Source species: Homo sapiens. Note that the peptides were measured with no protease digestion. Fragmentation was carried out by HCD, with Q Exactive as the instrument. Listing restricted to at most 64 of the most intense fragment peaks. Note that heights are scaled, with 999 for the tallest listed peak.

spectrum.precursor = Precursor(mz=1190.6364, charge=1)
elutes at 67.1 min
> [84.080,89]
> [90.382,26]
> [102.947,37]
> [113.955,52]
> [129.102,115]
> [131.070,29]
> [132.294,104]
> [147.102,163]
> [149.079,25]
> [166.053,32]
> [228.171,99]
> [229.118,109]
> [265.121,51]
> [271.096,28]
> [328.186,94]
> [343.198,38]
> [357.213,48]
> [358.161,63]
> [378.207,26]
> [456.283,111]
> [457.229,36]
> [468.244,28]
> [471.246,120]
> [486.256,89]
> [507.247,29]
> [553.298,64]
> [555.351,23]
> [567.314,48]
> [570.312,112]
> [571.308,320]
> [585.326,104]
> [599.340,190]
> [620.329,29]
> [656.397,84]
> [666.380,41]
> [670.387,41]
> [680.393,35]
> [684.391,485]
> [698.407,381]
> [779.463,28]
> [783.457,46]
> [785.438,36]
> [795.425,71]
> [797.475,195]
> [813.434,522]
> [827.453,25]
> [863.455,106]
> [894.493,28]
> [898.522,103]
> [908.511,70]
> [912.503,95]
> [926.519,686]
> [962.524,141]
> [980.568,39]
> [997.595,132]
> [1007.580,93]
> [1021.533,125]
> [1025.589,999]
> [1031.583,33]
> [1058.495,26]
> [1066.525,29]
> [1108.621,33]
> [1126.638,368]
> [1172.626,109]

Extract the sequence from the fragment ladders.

With a charge of 1+, the precursor at m/z 1190.6364 amounts to 1189.629 Da as a neutral molecule.

y series, read from the C-terminus, starting from water plus a proton (19.018):
y1 166.053: +147.035 = M(+15.99)
y2 265.121: +99.068 = V
y3 378.207: +113.086 = L/I
y4 507.247: +129.040 = E
y5 620.329: +113.082 = L/I
y7 863.455: +243.126 = a gap that could be D + K, or R + S
y8 962.524: +99.069 = V
Interval from the last y ion to the full peptide (MH+): 228.11 = a gap that could be D + L/I, or E + V, or M + P

b ions in order from the N-terminus, measured from a proton (1.007):
b2 229.118: +228.111 = a gap that could be D + L/I, or E + V, or M + P
b3 328.186: +99.068 = V
b4 456.283: +128.097 = K
b5 571.308: +115.025 = D
b6 684.391: +113.083 = L/I
b7 813.434: +129.043 = E
b8 926.519: +113.085 = L/I
b9 1025.589: +99.070 = V
End of the b ladder to MH+ - H2O: 147.04 = M(+15.99)

So far the sequence reads {228.111}VKDLELVM[Oxidation], with masses in place of the unread parts. Any L could be I.

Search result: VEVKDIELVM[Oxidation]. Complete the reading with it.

Gap 228.111 -> VE (228.111)
Peptide mass: 1189.626 Da (calculated).

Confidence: 99%
Matched peaks:
84.080,immonium K-NH3
166.053,y1
228.171,VK internal
229.118,b2
265.121,y2
328.186,b3
343.198,VKD internal
357.213,EVK internal
358.161,DIE internal
378.207,y3
456.283,b4
471.246,DIEL internal
486.256,KDIE internal
507.247,y4
553.298,b5-H2O
571.308,b5
620.329,y5
656.397,a6
666.380,b6-H2O
684.391,b6
785.438,a7
795.425,b7-H2O
813.434,b7
863.455,y7
898.522,a8
908.511,b8-H2O
926.519,b8
962.524,y8
997.595,a9
1007.580,b9-H2O
1025.589,b9
1126.638,p-CH4SO
1172.626,p-H2O